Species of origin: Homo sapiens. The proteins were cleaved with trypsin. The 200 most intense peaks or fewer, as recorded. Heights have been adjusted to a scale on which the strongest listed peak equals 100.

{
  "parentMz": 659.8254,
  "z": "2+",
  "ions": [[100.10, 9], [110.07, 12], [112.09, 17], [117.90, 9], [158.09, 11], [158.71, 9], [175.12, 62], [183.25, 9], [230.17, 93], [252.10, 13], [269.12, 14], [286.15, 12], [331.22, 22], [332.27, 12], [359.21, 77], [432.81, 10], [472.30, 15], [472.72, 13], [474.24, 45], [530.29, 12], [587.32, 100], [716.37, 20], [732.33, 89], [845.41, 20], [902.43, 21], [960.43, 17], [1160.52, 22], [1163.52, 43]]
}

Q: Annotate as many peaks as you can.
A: 175.12 y1 +R; 474.24 y4 +GNQ; 732.33 y6 +EE; 960.43 y8 +LD; 359.21 b1 +(+229.16)-E; 472.30 b2 +L; 587.32 b3 +D; 716.37 b4 +E; 845.41 b5 +E; 902.43 b6 +G; 158.09 y1-NH3; 286.15 y2-NH3; 331.22 a1; 112.09 imm(R-NH3); 230.17 tag ion

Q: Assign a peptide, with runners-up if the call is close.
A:
  (+229.16)-ELDEEGNQR | 99%

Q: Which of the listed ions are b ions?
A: b1, b2, b3, b4, b5 and b6.

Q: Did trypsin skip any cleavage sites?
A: Zero missed sites.